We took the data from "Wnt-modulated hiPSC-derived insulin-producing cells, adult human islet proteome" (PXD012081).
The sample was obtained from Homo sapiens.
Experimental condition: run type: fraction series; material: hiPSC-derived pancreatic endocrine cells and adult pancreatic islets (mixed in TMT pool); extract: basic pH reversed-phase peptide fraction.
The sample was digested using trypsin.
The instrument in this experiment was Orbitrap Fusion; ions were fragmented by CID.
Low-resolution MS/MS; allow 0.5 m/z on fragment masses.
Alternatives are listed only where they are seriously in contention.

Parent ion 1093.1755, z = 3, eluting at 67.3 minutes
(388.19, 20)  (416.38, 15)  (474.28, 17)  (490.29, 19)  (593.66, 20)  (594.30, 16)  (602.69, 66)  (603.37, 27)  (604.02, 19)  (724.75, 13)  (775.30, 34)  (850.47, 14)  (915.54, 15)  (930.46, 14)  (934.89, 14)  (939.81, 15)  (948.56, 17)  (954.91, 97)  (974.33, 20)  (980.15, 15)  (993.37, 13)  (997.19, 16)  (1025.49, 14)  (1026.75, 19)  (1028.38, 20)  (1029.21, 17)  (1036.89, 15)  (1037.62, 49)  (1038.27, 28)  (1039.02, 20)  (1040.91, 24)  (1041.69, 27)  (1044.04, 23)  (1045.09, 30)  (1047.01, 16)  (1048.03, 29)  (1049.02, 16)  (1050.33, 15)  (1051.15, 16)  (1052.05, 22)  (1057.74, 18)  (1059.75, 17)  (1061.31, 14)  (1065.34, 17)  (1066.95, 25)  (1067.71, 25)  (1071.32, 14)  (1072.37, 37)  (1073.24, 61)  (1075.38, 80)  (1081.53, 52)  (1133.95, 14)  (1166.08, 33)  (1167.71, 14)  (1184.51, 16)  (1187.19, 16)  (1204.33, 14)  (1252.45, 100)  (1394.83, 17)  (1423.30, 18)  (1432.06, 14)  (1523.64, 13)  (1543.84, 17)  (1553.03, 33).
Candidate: (tmt)-ADLLQREEEEEEEEDQEGDRETTIR
How sure: highly likely, 90%
Mods: a TMT 6/10/11-plex tag on the N-terminus; Intensity explained: 36%; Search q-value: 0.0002; Protein: Periodic tryptophan protein 2 homolog (PWP2, Q15269); Location: 234-258; Species: Homo sapiens; Neutral mass: 3276.505 Da
Peak assignments: 388.19 = a_2 or y_6^2, 416.38 = b_2, 474.28 = y_8^2, 490.29 = y_4, 602.69 = y_10^2, 724.75 = y_12^2, 775.30 = y_6, 915.54 = b_13^2, 930.46 = y_8-NH3 or b_21^3, 954.91 = y_23^3, 980.15 = b_14^2, 993.37 = y_24^3, 1037.62 = b_15^2, 1166.08 = b_17^2, 1167.71 = b_8-NH3 or y_19-H2O^2, 1184.51 = b_8, 1252.45 = b_19^2, 1394.83 = b_21^2, 1432.06 = y_23^2